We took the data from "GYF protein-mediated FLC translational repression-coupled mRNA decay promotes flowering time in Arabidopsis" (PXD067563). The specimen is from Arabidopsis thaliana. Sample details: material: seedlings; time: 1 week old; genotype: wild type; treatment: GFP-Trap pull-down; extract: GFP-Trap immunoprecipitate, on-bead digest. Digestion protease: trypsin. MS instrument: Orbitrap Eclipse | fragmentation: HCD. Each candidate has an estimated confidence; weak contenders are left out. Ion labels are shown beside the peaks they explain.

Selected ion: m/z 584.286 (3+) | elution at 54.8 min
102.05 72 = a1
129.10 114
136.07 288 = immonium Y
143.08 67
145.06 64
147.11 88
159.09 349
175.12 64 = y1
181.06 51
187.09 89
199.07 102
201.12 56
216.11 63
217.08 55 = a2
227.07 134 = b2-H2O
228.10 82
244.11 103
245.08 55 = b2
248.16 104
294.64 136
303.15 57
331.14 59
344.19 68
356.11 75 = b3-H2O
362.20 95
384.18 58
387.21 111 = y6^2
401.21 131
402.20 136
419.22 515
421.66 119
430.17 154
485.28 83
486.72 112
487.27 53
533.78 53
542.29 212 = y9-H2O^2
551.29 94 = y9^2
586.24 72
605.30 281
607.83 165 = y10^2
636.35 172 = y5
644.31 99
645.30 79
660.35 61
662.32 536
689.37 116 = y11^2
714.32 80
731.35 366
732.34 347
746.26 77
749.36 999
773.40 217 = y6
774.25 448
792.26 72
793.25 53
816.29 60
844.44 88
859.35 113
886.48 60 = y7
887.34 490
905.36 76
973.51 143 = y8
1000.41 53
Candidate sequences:
  EDEYLQSLHFNSLR [99%]
Modified residues: none | Molecular formula: C77H115N21O26 | Matched intensity: 21% | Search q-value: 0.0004 | Precursor neutral mass: 1749.836 Da | Order not shown by the fragments: E1-D2, F10-L13